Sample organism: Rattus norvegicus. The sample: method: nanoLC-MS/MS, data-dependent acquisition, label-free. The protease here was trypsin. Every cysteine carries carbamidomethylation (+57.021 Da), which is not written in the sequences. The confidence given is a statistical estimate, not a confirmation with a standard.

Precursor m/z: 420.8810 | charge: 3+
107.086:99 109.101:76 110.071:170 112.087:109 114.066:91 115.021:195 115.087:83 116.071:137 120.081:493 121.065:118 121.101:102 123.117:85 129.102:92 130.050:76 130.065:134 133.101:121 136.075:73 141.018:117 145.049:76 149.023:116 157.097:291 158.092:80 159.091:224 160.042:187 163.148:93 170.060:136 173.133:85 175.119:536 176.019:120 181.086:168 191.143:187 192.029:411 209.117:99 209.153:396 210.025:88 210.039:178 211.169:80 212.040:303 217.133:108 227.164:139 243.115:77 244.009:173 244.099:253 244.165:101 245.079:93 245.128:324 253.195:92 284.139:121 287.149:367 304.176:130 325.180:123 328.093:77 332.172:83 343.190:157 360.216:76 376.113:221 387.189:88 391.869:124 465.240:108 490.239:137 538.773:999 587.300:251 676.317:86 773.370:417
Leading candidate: SPFRPWWER, 99%
Modifications: none
Error: +0.9 ppm
Share of listed intensity explained: 35%
Bond coverage: 7 of 8
Observed mass: 1259.621 Da
Peptide ends: one end was not made by the enzyme
Interpreted peaks:
ion	m/z
y1	175.12
y3	490.24
y4	676.32
y5	773.37
y5 2+	387.19
y6 2+	465.24
y7 2+	538.77
y8 2+	587.30
y8 3+	391.87
y1-NH3	158.09
a2	157.10
imm(R-NH3)	112.09
imm(F)	120.08
imm(W)	159.09